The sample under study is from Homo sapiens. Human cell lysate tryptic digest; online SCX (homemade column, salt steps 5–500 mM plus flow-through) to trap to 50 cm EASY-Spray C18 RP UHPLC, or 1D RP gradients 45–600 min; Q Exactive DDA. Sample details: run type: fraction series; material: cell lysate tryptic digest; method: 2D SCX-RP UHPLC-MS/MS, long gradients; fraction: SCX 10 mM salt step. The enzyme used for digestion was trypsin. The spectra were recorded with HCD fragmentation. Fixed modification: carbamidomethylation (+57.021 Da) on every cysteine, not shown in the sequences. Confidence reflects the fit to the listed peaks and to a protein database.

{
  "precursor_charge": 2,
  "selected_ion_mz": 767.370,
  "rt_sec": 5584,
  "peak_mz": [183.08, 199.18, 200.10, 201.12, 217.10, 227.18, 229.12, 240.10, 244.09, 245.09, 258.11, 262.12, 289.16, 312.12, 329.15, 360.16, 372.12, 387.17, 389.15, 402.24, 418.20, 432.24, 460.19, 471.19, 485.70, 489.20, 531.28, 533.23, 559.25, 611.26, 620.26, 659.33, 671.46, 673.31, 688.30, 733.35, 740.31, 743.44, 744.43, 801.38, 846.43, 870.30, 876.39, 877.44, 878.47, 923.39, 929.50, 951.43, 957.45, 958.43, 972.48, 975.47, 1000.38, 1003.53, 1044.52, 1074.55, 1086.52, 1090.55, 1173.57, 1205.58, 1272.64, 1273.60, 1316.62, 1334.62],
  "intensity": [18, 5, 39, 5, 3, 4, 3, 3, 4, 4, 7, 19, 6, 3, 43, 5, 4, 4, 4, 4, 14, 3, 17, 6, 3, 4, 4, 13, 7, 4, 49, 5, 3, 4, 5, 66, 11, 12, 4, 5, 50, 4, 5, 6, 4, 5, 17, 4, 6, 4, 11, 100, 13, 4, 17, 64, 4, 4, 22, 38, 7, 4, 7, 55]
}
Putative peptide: AQQ[Deamidated]MVEILSDENR
Posterior probability: 0.99
Modified residues: deamidation on Q3 | Molecular formula: C62H104N18O25S | Intensity explained: 73% | Backbone bonds with an ion: 10 of 12 | Source protein: Angiomotin (AMOT, Q4VCS5) | Observed mass: 1532.725 Da | Order taken from the database: A1-Q2, N12-R13
Assigned peaks:
mz,ion
183.08,b2-NH3
199.18,int. IL-CO
200.10,b2
201.12,int. LS
227.18,int. IL
229.12,int. VE
244.09,int. EN
258.11,int. QQ[Deamidated]
289.16,y2
312.12,b3-NH3
329.15,b3
360.16,int. Q[Deamidated]MV
389.15,int. QQ[Deamidated]M
418.20,y3
460.19,b4
489.20,int. Q[Deamidated]MVE
533.23,y4
559.25,b5
620.26,y5
688.30,b6
733.35,y6
801.38,b7
846.43,y7
975.47,y8
1074.55,y9
1205.58,y10
1316.62,y11-H2O
1334.62,y11